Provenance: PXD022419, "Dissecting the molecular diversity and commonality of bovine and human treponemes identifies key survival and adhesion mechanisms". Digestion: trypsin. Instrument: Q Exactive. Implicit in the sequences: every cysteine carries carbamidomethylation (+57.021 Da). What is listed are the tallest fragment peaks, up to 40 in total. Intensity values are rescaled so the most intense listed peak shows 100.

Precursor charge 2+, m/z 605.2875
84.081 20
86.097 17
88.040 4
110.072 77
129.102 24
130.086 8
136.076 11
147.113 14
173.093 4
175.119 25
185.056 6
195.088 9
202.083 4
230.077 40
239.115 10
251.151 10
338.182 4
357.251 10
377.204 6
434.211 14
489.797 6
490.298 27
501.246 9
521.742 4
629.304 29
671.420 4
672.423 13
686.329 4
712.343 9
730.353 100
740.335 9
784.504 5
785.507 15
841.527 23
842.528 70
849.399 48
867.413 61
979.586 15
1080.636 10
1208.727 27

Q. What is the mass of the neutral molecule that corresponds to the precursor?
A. A neutral mass of 1208.560 Da follows from (m/z − 1.00728) × 2.

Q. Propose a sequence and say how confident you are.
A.
  DNLHTQYYR | 0.99

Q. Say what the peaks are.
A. 86.097 is imm L/I, 88.040 is a1, 110.072 is imm H, 136.076 is imm Y, 175.119 is y1, 202.083 is a2, 230.077 is b2, 239.115 is internal HT, 251.151 is internal LH, 338.182 is y2, 434.211 is y6^2, 501.246 is y3, 629.304 is y4, 712.343 is y5-18, 730.353 is y5, 849.399 is y6-18, 867.413 is y6